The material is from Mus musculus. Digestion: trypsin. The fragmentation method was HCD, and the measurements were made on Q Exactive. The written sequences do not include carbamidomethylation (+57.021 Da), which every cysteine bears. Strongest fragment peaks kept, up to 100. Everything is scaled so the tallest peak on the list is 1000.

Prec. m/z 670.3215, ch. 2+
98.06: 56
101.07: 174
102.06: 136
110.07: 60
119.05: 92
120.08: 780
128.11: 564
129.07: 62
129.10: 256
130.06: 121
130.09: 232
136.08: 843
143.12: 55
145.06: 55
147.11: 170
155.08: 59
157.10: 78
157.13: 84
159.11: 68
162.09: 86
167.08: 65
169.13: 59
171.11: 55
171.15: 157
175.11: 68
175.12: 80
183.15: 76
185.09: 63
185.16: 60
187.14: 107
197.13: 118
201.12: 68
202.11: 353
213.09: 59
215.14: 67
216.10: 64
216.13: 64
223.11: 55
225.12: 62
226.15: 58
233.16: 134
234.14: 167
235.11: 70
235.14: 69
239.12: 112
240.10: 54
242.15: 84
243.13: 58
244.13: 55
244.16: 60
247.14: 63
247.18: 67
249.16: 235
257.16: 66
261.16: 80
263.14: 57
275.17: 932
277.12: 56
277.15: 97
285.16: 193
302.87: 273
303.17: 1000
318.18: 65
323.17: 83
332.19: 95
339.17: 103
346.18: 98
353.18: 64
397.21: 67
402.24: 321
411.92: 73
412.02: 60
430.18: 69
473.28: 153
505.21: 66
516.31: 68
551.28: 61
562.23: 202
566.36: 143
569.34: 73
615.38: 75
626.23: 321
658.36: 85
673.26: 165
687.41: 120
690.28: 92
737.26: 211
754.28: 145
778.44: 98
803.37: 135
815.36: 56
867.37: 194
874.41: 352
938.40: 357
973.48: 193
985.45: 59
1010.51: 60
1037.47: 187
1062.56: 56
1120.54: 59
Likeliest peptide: [+42.0106]-LFVALQGCM[+15.9949]DK
Estimated probability: 85%
Alternative assignments: anything else [15%]
Backbone bonds with an ion: 6 of 10; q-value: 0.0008; Protein's organism: Mus musculus; Precursor neutral mass: 1338.628 Da; Residues the ladder does not order: L1-F2, G7-D10
Peak annotations: 303.17: b(2), 275.17: a(2), 120.08: Imm-F, 128.11: a(1), 938.40: y(8), 874.41: y(8)-CH4SO, 626.23: y(5), 402.24: b(3), 129.10: y(1)-H2O, 130.09: y(1)-NH3, 737.26: y(6)-NH3, 562.23: y(5)-CH4SO, 867.37: y(7), 285.16: b(2)-H2O, 973.48: y(9)-CH4SO, 1037.47: y(9), 101.07: Imm-Q, 147.11: y(1), 473.28: b(4), 754.28: y(6), 803.37: y(7)-CH4SO, 690.28: y(6)-CH4SO, 505.21: y(4)-CH4SO, 318.18: internal FVA, 1120.54: y(10)-CH4SO, 244.13: y(2)-H2O